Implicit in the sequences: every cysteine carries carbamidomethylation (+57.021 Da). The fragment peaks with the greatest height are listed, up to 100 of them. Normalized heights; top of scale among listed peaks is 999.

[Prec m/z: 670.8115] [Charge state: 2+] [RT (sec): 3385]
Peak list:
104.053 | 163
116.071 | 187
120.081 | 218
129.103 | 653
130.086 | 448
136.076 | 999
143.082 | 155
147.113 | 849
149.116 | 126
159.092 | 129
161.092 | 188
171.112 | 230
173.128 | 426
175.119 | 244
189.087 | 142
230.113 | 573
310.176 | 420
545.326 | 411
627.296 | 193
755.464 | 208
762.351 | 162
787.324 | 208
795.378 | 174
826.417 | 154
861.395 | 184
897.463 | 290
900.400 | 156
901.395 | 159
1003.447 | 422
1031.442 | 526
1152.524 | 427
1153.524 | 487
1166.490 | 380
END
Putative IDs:
1. STGSFVGELMYK, carrying a sodium ion in place of a proton (+21.982 Da) at an undetermined site (0.90)
Protein: Electrogenic aspartate/glutamate antiporter SLC25A13, mitochondrial (SLC25A13, Q9UJS0) | Taxon: Homo sapiens | Neutral mass: 1339.608 Da
Annotation: 147.113 is y1 +K, 310.176 is y2 +Y, 762.351 is y6, 1152.524 is y10, 627.296 is y11²⁺ +T, 189.087 is b2 +ST, 787.324 is b8, 900.400 is b9 +L, 1031.442 is b10 +M, 129.103 is y1-H2O, 130.086 is y1-NH3, 161.092 is a2, 1003.447 is a10, 104.053 is Imm-M, 120.081 is Imm-F, 136.076 is Imm-Y, 901.395 is b9 13C, 1153.524 is y10 13C

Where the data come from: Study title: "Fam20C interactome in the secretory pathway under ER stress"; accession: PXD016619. Sample origin: Homo sapiens. Recorded for this sample: strain: HepG2; material: cells; genotype: FLAG-tagged Fam20C overexpression; extract: anti-FLAG immunoprecipitation, in-gel digest. Proteolytic enzyme: trypsin. The spectra come from Q Exactive, and fragmentation was by HCD.